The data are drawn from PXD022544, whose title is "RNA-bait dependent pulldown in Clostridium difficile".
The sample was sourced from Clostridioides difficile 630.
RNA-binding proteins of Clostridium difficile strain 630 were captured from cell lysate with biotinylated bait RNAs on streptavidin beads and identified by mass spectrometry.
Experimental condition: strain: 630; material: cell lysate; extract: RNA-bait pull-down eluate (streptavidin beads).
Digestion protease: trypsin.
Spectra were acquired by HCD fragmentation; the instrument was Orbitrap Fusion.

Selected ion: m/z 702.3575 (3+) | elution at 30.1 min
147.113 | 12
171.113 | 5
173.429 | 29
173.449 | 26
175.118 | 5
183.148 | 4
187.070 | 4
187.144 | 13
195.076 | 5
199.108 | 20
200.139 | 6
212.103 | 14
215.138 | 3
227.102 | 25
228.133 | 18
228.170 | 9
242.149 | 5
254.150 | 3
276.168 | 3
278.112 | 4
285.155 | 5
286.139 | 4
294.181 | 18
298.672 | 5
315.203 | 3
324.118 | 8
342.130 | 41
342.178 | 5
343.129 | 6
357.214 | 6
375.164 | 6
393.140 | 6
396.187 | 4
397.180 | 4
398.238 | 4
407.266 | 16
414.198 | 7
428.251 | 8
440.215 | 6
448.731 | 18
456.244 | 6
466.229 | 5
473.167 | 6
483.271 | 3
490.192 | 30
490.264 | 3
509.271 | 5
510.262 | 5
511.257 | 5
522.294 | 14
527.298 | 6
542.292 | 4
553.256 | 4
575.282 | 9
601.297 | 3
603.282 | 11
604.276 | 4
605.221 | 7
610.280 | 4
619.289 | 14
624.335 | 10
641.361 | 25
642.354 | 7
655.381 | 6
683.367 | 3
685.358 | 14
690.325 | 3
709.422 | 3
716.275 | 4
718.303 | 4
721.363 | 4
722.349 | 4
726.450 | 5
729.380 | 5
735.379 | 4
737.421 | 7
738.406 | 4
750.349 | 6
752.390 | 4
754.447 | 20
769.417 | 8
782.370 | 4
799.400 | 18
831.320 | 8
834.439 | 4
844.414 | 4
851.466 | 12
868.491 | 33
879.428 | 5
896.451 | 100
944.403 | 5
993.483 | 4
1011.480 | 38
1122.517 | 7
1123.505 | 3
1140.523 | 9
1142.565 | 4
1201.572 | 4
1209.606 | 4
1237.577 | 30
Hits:
  VKEGINLNPEDPNYDLFK (almost certain, 99%)
Mods: none; Elemental formula: C95H145N23O31; Monoisotopic mass: 2104.0477 Da; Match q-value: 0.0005; From protein: Anaerobic ribonucleoside triphosphate reductase (nrdD, Q18CJ6); Position in protein: 401-418; Observed mass: 2104.051 Da
Explained peaks: 147.113 [y1] | 294.181 [y2] | 407.266 [y3] | 522.294 [y4] | 685.358 [y5] | 799.400 [y6] | 896.451 [y7] | 448.731 [y7^2] | 1011.480 [y8] | 1140.523 [y9] | 1237.577 [y10] | 619.289 [y10^2] | 228.170 [b2] | 357.214 [b3] | 641.361 [b6] | 754.447 [b7] | 868.491 [b8] | 483.271 [b9^2] | 1209.606 [b11] | 782.370 [y6-NH3] | 879.428 [y7-NH3] | 440.215 [y7-NH3^2] | 1122.517 [y9-H2O] | 1123.505 [y9-NH3] | 610.280 [y10-H2O^2] | 199.108 [b4-NH3^2] | 624.335 [b6-NH3] | 737.421 [b7-NH3] | 851.466 [b8-NH3] | 726.450 [a7] | 171.113 [internal-GI] | 187.070 [internal-EG] | 200.139 [internal-IN-CO] | 212.103 [internal-NP] | 227.102 [internal-PE] | 228.133 [internal-IN] | 278.112 [internal-NY] | 285.155 [internal-GIN] | 324.118 [internal-PED-H2O] | 342.130 [internal-PED] | 342.178 [internal-NLN] | 375.164 [internal-PNY] | 393.140 [internal-NYD] | 398.238 [internal-GINL] | 414.198 [internal-EGIN] | 428.251 [internal-KEGI] | 490.192 [internal-DPNY] | 603.282 [internal-PNYDL] | 750.349 [internal-PNYDLF]